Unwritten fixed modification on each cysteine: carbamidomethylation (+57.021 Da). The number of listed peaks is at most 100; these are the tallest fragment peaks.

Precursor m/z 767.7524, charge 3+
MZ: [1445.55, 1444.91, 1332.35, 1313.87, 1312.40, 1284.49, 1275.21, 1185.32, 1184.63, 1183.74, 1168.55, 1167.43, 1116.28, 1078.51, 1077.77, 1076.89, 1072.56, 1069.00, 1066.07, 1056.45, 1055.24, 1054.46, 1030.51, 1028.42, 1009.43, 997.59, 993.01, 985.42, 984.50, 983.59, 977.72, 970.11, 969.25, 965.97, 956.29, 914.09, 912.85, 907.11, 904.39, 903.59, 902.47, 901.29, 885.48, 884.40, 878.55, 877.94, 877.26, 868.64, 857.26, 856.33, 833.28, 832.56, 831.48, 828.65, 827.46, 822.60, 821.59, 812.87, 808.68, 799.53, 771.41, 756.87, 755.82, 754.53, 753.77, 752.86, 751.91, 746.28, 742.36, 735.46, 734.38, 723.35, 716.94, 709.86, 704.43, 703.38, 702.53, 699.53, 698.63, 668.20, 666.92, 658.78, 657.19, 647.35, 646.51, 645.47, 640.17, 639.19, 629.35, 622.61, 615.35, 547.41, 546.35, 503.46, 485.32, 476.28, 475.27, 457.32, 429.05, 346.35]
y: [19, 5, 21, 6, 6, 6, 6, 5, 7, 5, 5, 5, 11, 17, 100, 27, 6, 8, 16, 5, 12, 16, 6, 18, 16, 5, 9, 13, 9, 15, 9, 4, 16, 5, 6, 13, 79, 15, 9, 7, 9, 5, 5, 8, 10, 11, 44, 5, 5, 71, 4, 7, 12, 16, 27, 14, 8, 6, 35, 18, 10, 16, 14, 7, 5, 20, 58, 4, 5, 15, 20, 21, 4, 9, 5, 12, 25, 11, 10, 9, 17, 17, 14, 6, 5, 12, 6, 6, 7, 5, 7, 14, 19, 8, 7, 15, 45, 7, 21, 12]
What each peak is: 969.25: y9; 1116.28: y10 +M[+15.9949]; 615.35: y11^2 +L; 658.78: y12^2 +S; 751.91: y14^2 +GE; 808.68: y15^2 +L; 901.29: y17^2 +SV; 965.97: y18^2 +E; 1009.43: y19^2 +S; 1066.07: y20^2 +L; 985.42: b10; 1072.56: b11 +S; 1332.35: b13 +LM[+15.9949]; 666.92: b13^2; 993.01: b19^2; 1028.42: b20^2 +A; 1077.77: b21^2 +V; 668.20: b7-18; 1167.43: b12-18; 1069.00: b21-18^2; 723.35: y13^2 or b14^2; 856.33: y8 or b9; 1445.55: b14 or y13; 970.11: y9 iso1
Candidate: AVLSESVLGESLM[+15.9949]IPQQSVAVK (near certain, 99%)
Monoisotopic mass: 2300.2297 Da; Error: +2.4 ppm; Share of listed intensity explained: 36%; Protein match: V-type ATP synthase subunit D (ntpD, A0A136WD44); Position in protein: 71-92; Residues whose order the peaks leave open: A1-V2, S6-V7, G9-E10, I14-V19

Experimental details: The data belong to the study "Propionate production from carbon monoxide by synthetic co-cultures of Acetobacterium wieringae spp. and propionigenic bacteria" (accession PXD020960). Species in the dataset: Acetobacterium wieringae and Anaerotignum neopropionicum DSM 3847. Sample conditions: strain: Acetobacterium wieringae strain JM + Anaerotignum neopropionicum DSM 3847; material: cell pellet; treatment: carbon monoxide with 20 mM acetate; medium: basal medium with 1 mM formate, 0.1 g/L yeast extract, 20 mM acetate, CO/N2/CO2 (50:30:20) headspace; time: day 15; extract: SDS lysate, in-gel trypsin digest; fraction: gel slice 3. Peptides were produced with trypsin as the protease. Mass spectrometer: LTQ Orbitrap. Fragmentation method: CID. MS2 resolution: low (0.5 m/z tolerance).